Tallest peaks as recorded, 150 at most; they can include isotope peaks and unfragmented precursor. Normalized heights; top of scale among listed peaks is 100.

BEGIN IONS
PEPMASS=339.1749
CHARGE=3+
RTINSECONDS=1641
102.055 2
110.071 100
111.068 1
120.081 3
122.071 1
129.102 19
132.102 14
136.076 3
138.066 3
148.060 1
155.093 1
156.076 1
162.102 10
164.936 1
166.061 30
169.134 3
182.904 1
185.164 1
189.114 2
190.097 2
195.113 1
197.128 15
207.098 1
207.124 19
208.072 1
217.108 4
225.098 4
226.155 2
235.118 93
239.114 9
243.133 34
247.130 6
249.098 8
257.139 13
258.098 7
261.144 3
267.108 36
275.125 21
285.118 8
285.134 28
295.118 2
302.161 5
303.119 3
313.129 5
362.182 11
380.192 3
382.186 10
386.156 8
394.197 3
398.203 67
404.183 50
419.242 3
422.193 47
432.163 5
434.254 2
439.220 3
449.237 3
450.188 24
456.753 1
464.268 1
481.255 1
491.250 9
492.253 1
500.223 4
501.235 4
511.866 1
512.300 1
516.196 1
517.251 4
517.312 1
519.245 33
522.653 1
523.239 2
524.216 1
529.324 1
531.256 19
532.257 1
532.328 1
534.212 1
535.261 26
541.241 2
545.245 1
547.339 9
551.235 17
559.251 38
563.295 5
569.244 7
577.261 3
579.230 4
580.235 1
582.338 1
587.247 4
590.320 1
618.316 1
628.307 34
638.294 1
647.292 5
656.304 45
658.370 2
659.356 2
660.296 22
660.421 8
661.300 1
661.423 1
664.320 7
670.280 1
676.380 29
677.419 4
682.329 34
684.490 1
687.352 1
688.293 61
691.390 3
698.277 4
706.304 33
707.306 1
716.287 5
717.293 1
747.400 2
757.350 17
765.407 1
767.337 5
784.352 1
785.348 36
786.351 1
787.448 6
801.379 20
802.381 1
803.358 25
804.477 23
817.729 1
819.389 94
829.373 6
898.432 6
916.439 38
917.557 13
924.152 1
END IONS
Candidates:
  VPHFHHEL, 0.99
PTMs: none | Molecular formula: C48H66N14O11 | Calculated mass: 1014.5035 Da | Share of listed intensity explained: 45% | Cleavages seen: 7 of 7 | Protein match: Programmed cell death protein 4 (PDCD4, Q53EL6) | Location: 356-363 | Species: Homo sapiens | Stretches of unproven order: none
Fragment matches: 110.07 imm(H); 819.39 y6; 398.20 y3; 422.19 int(HFH); 656.30 int(PHFHH); 559.25 int(HFHH); 916.44 y7; 785.35 int(PHFHHE); 243.13 y2-H2O; 682.33 y5; 519.25 int(PHFH); 535.26 y4; 801.38 y6-H2O; 551.24 int(FHHE); 197.13 b2; 132.10 y1; 382.19 int(PHF); 664.32 y5-H2O; 898.43 y7-H2O; 517.25 y4-H2O; 120.08 imm(F); 380.19 y3-H2O; 261.14 y2; 169.13 a2; 102.06 imm(E); 618.32 b5; 786.35 int(PHFHHE) M+1; 590.32 a5; 481.26 b4; 802.38 y6-H2O M+1

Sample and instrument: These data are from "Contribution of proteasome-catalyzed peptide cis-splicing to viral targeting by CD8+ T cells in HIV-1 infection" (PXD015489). Sample organism: Homo sapiens. Sample details: strain: C8166; material: T cell line cells; treatment: uninfected; extract: HLA class I-bound peptides (W6/32 immunoprecipitation). The peptides were measured without protease digestion. Measurements were performed with Orbitrap Fusion Lumos as the instrument.